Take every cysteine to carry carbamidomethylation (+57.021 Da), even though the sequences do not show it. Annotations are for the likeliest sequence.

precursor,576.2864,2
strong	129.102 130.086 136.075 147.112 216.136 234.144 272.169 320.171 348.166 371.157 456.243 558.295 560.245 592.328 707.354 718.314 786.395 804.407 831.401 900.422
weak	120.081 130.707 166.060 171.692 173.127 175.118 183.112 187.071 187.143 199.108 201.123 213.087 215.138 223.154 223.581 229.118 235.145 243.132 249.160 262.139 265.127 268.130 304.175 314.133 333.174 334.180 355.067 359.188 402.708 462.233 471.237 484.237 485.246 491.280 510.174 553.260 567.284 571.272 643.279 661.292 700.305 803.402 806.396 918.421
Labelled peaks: y1 at 147.112, y2 at 234.144, y5 at 491.280, y6 at 592.328, y7 at 707.354, y8 at 804.407, y8(2+) at 402.708, y9(2+) at 471.237, b3 at 348.166, b5 at 560.245, b6 at 661.292, b7 at 718.314, b8 at 831.401, b9 at 918.421, y1-H2O at 129.102, y1-NH3 at 130.086, y2-H2O at 216.136, y8-H2O at 786.395, y9-H2O(2+) at 462.233, b6-H2O at 643.279, b7-H2O at 700.305, b9-H2O at 900.422, a2 at 183.112, a3 at 320.171, a8 at 803.402, p-H2O(2+) at 567.284, internal-IS-CO at 173.127, internal-IS at 201.123, internal-PD at 213.087, internal-PDT at 314.133, internal-PDTG at 371.157, internal-PDTGI at 484.237, internal-PDTGIS at 571.272, y2 13C at 235.145
Sequence: [Gln->pyro-Glu]-QVHPDTGISSK
Chance of being right: 99%
Modified residues: cyclisation to pyroglutamate on the N-terminus
Elemental formula: C49H78N14O18
Intensity explained: 80%
Cleavages seen: 9 of 10
Stretches of unproven order: Q1-V2

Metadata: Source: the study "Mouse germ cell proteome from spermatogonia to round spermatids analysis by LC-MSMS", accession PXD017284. The sample under study is from Mus musculus. Protein cleavage by trypsin. Precursors were fragmented using HCD; instrument: Q Exactive HF.